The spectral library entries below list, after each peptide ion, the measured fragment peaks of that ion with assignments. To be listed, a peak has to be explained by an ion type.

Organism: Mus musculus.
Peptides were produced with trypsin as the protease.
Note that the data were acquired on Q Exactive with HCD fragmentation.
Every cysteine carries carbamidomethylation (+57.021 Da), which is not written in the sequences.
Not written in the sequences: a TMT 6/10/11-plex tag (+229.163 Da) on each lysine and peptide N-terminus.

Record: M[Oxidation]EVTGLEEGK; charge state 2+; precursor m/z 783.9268
{230.170, 909} = cleaved tag
{376.276, 165} = y1
{377.207, 17} = b1
{415.286, 19} = y2-H2O
{433.298, 354} = y2
{442.251, 394} = b2-CH4SO
{506.249, 81} = b2
{541.319, 195} = b3-CH4SO
{562.340, 196} = y3
{577.321, 17} = a3
{642.365, 83} = b4-CH4SO
{674.355, 98} = y4-NH3
{691.384, 155} = y4
{699.388, 67} = b5-CH4SO
{751.927, 999} = precursor-CH4SO++
{763.388, 18} = b5
{775.407, 31} = precursor-NH3++
{804.471, 22} = y5
{812.472, 88} = b6-CH4SO
{861.486, 208} = y6
{941.518, 109} = b7-CH4SO
{945.507, 16} = y7-NH3
{962.537, 182} = y7
{1061.600, 85} = y8
{1070.556, 62} = b8-CH4SO
{1127.576, 18} = b9-CH4SO
{1190.642, 29} = y9
Est. probability: 0.99